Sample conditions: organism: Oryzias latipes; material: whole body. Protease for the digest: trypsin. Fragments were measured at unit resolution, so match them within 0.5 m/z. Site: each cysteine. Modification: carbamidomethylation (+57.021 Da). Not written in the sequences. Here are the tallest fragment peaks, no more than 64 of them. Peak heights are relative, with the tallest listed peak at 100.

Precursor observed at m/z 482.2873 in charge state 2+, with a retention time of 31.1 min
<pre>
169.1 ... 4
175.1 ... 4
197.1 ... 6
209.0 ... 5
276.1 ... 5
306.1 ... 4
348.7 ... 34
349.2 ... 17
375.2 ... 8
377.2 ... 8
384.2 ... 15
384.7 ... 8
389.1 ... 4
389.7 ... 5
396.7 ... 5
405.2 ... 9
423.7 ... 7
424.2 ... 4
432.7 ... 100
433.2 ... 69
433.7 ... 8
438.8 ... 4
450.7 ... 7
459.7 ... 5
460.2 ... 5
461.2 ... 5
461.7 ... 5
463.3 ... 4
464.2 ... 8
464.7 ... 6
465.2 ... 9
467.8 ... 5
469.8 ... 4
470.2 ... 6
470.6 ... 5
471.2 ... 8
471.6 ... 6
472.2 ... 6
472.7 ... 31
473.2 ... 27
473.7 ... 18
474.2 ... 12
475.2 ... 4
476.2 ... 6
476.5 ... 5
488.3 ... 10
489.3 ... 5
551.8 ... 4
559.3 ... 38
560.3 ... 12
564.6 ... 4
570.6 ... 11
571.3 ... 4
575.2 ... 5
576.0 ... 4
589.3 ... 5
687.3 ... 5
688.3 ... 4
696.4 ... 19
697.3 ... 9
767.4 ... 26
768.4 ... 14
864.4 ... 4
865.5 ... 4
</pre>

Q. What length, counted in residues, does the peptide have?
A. 9 amino acid residues.

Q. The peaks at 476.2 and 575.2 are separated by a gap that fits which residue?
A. The gap comes to 99.0. The residue that fits is valine (V), residue mass 99.1.

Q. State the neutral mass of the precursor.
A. Take the m/z, subtract 1.00728, multiply what remains by 2, and you get 962.560 Da.

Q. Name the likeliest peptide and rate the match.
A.
1. VPAHAVITR, probability 99%

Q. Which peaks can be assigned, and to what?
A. 432.7 -> y8 2+, 559.3 -> y5, 348.7 -> y6 2+, 473.2 -> prec-H2O 2+, 767.4 -> y7, 696.4 -> y6, 384.2 -> y7 2+, 768.4 -> y7 iso1, 560.3 -> y5 iso1, 488.3 -> y4, 405.2 -> b4, 697.3 -> y6 iso1, 377.2 -> a4, 197.1 -> b2, 476.2 -> b5, 276.1 -> y2, 575.2 -> b6, 389.1 -> y3, 169.1 -> a2, 864.4 -> y8, 175.1 -> y1

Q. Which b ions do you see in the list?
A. b2, b4, b5 and b6.

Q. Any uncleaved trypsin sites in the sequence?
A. No, none.

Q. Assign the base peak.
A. m/z 432.7 corresponds to y8 2+, i.e. the last 8 residues (PAHAVITR), charge 2+.

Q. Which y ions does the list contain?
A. y1, y2, y3, y4, y5, y6, y7 and y8.